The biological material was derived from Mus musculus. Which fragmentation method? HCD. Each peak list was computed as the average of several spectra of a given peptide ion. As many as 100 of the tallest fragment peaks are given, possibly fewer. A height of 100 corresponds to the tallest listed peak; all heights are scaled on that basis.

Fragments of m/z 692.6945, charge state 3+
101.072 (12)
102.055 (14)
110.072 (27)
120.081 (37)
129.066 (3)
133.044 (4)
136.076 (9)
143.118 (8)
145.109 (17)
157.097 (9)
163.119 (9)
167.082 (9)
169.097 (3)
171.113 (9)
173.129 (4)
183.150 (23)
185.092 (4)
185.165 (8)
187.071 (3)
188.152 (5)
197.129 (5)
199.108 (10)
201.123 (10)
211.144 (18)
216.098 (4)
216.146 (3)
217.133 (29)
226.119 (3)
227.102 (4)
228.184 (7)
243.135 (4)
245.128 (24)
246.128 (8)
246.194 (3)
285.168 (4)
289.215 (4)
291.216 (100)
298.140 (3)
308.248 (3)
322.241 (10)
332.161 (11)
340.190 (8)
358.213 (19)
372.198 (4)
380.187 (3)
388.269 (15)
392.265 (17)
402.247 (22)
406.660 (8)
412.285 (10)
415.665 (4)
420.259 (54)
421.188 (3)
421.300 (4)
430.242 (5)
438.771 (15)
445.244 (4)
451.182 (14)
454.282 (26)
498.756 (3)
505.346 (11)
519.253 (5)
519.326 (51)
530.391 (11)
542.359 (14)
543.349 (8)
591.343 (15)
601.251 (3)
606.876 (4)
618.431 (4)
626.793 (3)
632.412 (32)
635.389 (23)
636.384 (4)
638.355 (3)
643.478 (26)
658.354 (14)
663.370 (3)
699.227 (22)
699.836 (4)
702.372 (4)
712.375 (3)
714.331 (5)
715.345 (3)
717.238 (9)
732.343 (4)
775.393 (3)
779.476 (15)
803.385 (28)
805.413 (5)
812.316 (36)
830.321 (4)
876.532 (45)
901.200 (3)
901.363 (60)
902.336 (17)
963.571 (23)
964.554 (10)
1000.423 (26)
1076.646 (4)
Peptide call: (itraq4)-ASS(ph)C(cam)SLAVISPFLVEK(itraq4) (confidence 0.50); or (itraq4)-AS(ph)SC(cam)SLAVISPFLVEK(itraq4) (confidence 0.45)
Same sequence; the site is what is uncertain.
Source protein: Receptor-interacting serine/threonine-protein kinase 2 (Ripk2, P58801)
Annotation for the leading candidate: imm(E) = 102.055 | imm(F) = 120.081 | imm(C(cam)) = 133.044 | int. AV-CO = 143.118 | intact tag = 145.109 | int. SP-CO = 157.097 | int. SP-H2O = 167.082 | int. AV = 171.113 | int. SL-CO = 173.129 | int. SP = 185.092 | a(1) = 188.152 | int. SL = 201.123 | b(1) = 216.146 | int. PF-CO = 217.133 | int. PF = 245.128 | int. PF isotope = 246.128 | b(2)-H2O = 285.168 | y(1) = 291.216 | int. SPF = 332.161 | int. PFL = 358.213 | b(3)-H3PO4 = 372.198 | y(2)-H2O = 402.247 | y(2) = 420.259 | y(6)++ = 438.771 | int. ISPF = 445.244 | y(3) = 519.326 | y(4) = 632.412 | b(5)-H2O = 699.227 | b(5) = 717.238 | b(6)-H3PO4 = 732.343 | y(5) = 779.476 | b(7)-H3PO4 = 803.385 | b(6)-H2O = 812.316 | b(6) = 830.321 | y(6) = 876.532 | b(7) = 901.363 | y(7) = 963.571 | b(8) = 1000.423 | y(8) = 1076.646